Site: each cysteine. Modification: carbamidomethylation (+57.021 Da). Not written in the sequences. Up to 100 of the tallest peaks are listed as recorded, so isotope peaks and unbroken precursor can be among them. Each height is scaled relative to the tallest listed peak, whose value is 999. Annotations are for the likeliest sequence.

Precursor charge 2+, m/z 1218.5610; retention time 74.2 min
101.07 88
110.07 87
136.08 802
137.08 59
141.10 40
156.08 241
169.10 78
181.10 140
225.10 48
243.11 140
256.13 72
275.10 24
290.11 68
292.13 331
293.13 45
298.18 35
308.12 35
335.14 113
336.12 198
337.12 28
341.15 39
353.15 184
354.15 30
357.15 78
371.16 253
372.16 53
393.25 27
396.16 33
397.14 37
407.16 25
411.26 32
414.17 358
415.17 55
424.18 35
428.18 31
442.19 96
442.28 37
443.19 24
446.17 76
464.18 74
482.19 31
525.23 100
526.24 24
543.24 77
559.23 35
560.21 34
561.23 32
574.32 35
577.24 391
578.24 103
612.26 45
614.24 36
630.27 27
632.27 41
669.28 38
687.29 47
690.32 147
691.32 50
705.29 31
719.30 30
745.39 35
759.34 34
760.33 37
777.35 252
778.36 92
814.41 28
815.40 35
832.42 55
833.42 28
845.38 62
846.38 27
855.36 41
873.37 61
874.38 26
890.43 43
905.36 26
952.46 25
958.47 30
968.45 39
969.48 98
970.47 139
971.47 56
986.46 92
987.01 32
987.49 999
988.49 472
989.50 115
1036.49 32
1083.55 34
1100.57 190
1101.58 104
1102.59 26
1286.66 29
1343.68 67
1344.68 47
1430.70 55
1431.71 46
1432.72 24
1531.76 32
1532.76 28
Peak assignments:
mz,ion
156.08,y_1+ +H
243.11,y_2+ +S
357.15,y_3+ +N
414.17,y_4+ +G
577.24,y_5+ +Y
690.32,y_6+ +L
777.35,y_7+ +S
890.43,y_8+ +L
987.49,y_9+ +P
1100.57,y_10+ +L
1286.66,y_11+ +W
1343.68,y_12+ +G
1430.70,y_13+ +S
1531.76,y_14+ +T
336.12,b_3+ +GDY
464.18,b_4+ +Q
561.23,b_5+ +P
632.27,b_6+ +A
719.30,b_7+ +S
905.36,b_9+ +DA
225.10,y_2-H2O+
396.16,y_4-H2O+
397.14,y_4-NH3+
559.23,y_5-H2O+
560.21,y_5-NH3+
759.34,y_7-H2O+
760.33,y_7-NH3+
969.48,y_9-H2O+
970.47,y_9-NH3+
1083.55,y_10-NH3+
446.17,b_4-H2O+
308.12,a_3+
141.10,int PA-CO
169.10,int PA
256.13,int PAS
292.13,int YQ
298.18,int PLS
335.14,int YGN
371.16,int PASD
407.16,int DYQ
411.26,int LPLS
442.19,int PASDA
543.24,int PASDAT
574.32,int PLSLY
101.07,imm. Q
110.07,imm. H
136.08,imm. Y
137.08,imm. Y isotope
293.13,int YQ isotope
337.12,b_3+ isotope
372.16,int PASD isotope
415.17,y_4+ isotope
578.24,y_5+ isotope
691.32,y_6+ isotope
778.36,y_7+ isotope
971.47,y_9-NH3+ isotope
988.49,y_9+ isotope
989.50,y_9+ 2nd isotope
1101.58,y_10+ isotope
1102.59,y_10+ 2nd isotope
1344.68,y_12+ isotope
1431.71,y_13+ isotope
1432.72,y_13+ 2nd isotope
1532.76,y_14+ isotope
Top candidate: GDYQPASDATSGWLPLSLYGNSH
Estimated confidence: very high
Calculated mass: 2435.1030 Da; Precursor error: +1.8 ppm; Matched intensity: 82%; Backbone bonds with an ion: 19 of 22; Order not shown by the fragments: G1-Y3, D8-A9

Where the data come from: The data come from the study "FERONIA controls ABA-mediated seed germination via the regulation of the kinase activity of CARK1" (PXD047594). Taxon: Arabidopsis thaliana. Sample details: material: immunoprecipitated protein; extract: immunoprecipitation, tryptic digest. Protease used: trypsin. MS2 spectra: HCD, acquired on Q Exactive HF.